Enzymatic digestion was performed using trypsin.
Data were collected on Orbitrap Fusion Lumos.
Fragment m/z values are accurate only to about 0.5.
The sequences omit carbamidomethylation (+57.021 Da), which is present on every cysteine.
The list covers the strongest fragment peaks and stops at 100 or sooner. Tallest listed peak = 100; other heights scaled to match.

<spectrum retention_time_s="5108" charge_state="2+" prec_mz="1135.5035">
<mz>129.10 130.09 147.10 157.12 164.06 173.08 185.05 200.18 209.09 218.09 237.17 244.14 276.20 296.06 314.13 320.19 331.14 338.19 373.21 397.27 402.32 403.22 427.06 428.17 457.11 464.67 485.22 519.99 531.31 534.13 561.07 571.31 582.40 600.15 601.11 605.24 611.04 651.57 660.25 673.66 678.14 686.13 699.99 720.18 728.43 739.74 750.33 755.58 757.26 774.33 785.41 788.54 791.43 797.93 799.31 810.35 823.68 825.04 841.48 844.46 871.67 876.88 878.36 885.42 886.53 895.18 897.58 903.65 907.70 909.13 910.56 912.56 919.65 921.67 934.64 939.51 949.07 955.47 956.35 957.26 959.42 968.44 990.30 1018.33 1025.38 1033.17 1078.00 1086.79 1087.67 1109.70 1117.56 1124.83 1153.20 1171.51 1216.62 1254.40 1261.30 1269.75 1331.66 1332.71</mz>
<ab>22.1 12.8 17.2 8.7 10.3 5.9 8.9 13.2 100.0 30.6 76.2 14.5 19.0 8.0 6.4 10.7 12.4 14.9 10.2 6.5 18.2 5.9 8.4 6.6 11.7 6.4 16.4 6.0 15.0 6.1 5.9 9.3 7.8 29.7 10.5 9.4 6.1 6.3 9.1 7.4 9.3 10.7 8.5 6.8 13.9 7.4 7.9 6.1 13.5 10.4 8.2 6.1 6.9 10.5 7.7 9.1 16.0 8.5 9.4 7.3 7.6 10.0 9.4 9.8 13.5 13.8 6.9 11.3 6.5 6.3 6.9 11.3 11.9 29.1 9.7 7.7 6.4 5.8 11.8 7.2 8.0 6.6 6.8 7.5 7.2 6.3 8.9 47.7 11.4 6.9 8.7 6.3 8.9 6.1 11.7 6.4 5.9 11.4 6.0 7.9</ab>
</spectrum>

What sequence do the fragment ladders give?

Precursor m/z 1135.5035 at 2+ works out to 2268.992 Da neutral mass.

Reading from the C-terminal end, the y series starts at water plus a proton (19.018):
y1 147.10: +128.08 = K/Q
y2 218.09: +70.99 = A
y3 331.14: +113.05 = L/I
y4 402.32: +71.18 = A
y5 531.31: +128.99 = E
y6 660.25: +128.94 = E
y7 774.33: +114.08 = N
y8 903.65: +129.32 = E
Beyond the last y ion, up to the whole peptide (MH+): 1366.35 = an unassigned stretch

b ladder, starting at 1.007 for a proton, read from the N-terminus:
b2 237.17: +236.16 = tentatively H + V, order unknown
b3 338.19: +101.02 = T
b4 485.22: +147.03 = F
b5 600.15: +114.93 = D
b6 728.43: +128.28 = K/Q
b7 841.48: +113.05 = L/I
b8 956.35: +114.87 = D

Between the cleavages of b 956.35 and y 903.65, by the precursor mass: 411.01 = an unassigned stretch

What the steps support is {236.16}TFD(K/Q)LD{411.01}ENEEALA(K/Q); they leave the rest open. L is written for L/I.

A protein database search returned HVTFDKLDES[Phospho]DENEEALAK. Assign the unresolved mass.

236.16 = HV (calculated 236.127)
411.01 = ES[Phospho]D (calculated 411.068)
The peptide's calculated mass is 2268.979 Da.

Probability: 0.99
Explained peaks: 147.10 (y1+) | 218.09 (y2+) | 331.14 (y3+) | 402.32 (y4+) | 531.31 (y5+) | 660.25 (y6+) | 774.33 (y7+) | 903.65 (y8+) | 237.17 (b2+) | 338.19 (b3+) | 485.22 (b4+) | 600.15 (b5+) | 728.43 (b6+) | 841.48 (b7+) | 956.35 (b8+) | 129.10 (y1-H2O+) | 200.18 (y2-H2O+) | 314.13 (y3-NH3+) | 885.42 (y8-H2O+) | 1216.62 (y11-H3PO4+) | 1331.66 (y12-H3PO4+) | 844.46 (y15-H3PO4++) | 968.44 (y17-H3PO4++) | 320.19 (b3-H2O+) | 582.40 (b5-H2O+) | 939.51 (b8-NH3+) | 1269.75 (b11-H3PO4+) | 699.99 (b12-H3PO4++) | 921.67 (b16-H3PO4++) | 209.09 (a2+) | 457.11 (a4+) | 1086.79 (p-H3PO4++) | 403.22 (y4+ isotope) | 601.11 (b5+ isotope) | 957.26 (b8+ isotope)